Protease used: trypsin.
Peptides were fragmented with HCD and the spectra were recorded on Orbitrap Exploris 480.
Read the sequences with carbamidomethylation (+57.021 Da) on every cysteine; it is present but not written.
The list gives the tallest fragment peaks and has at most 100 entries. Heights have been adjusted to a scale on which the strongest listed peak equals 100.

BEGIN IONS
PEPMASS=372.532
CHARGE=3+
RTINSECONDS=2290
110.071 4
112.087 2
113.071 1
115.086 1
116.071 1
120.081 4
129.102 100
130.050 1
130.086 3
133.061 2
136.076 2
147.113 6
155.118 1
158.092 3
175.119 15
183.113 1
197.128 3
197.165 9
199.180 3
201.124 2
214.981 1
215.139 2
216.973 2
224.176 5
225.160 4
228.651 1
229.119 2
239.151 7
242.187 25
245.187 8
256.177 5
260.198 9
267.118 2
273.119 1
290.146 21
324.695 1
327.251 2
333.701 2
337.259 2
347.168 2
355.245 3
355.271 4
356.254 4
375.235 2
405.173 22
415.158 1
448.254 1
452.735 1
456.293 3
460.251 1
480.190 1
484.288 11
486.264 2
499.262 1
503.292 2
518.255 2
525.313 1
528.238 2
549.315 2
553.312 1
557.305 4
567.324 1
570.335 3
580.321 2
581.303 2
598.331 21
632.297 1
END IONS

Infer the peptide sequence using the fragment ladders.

Charge 3+ and m/z 372.532 put the neutral mass of the precursor at 1114.574 Da.

y ions read from the C-terminal end; the starting point is water plus a proton (19.018):
y1 175.119: +156.101 = R
y2 290.146: +115.027 = D
y3 405.173: +115.027 = D
y4 518.255: +113.082 = L/I
y5 632.297: +114.042 = N
Between the last y ion and the whole peptide (MH+): 483.28 = unidentified residues

Start at 1.007 (a proton) and follow the b series from the N-terminus:
b2 256.177: +255.170 = a gap, perhaps R + V
b3 355.245: +99.068 = V
b4 484.288: +129.043 = E
b5 598.331: +114.043 = N

From these steps alone: [255.170 Da]VENLDDR. Leu and Ile weigh the same, so both are written L.

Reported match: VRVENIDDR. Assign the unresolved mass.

VR accounts for the 255.170 gap (calc. 255.170).
Whole peptide: calculated 1114.573 Da, measured 1114.574.

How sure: very high
Fragment assignments: y1 175.119 | y2 290.146 | y3 405.173 | y4 518.255 | y5 632.297 | b2 256.177 | b3 355.245 | b4 484.288 | b5 598.331 | y1-NH3 158.092 | y2-NH3 273.119 | b2-NH3 239.151 | b2-NH3 2+ 120.081 | b5-H2O 580.321 | b5-NH3 581.303 | a3 327.251 | a4 456.293 | a5 570.335 | int. RVEN 499.262 | imm(R-NH3) 112.087